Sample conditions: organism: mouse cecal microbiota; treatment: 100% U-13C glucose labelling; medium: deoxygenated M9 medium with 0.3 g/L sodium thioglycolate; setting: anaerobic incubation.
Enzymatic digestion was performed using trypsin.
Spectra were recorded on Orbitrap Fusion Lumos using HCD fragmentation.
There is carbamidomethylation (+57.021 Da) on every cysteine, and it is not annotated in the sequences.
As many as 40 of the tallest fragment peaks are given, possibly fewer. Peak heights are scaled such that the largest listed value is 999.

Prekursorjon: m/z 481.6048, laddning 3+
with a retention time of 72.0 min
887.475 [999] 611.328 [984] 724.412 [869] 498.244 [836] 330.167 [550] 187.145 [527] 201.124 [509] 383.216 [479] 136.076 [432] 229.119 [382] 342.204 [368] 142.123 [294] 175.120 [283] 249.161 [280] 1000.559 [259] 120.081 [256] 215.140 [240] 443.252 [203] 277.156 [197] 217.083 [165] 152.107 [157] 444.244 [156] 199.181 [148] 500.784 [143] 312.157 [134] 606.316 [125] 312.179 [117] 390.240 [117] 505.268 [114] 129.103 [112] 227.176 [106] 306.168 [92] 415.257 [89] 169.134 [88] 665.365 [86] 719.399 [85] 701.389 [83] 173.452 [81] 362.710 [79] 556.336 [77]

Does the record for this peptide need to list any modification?
None.

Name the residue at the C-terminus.
That is arginine (R).

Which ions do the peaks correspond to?
136.076 immonium Y, 175.120 y1, 187.145 a2, 199.181 internal LL-CO, 201.124 internal DL-CO, 215.140 b2, 217.083 internal TD, 227.176 internal LL, 229.119 internal DL, 249.161 internal LY-CO, 277.156 internal LY, 306.168 y5^2+, 312.157 b3-H2O, 312.179 y2, 330.167 b3, 342.204 internal DLL, 362.710 y6^2+, 383.216 y3, 390.240 internal LLY, 415.257 a4, 443.252 b4, 444.244 y7^2+, 498.244 y4, 500.784 y8^2+, 505.268 internal DLLY, 556.336 b5, 611.328 y5, 665.365 y11^2+, 701.389 b6-H2O, 719.399 b6, 724.412 y6, 887.475 y7, 1000.559 y8

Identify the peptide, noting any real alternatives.
LTDLLYLLDAHR
Confidence: confident, 99%
Competing matches: none

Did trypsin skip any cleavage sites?
No missed cleavages.

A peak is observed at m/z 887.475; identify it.
Assignment for m/z 887.475: y7, i.e. the last 7 residues (YLLDAHR), charge 1+.

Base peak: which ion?
Assignment for m/z 887.475: y7, i.e. the last 7 residues (YLLDAHR), charge 1+.

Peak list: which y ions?
y1, y2, y3, y4, y5, y6, y7, y8 and y11.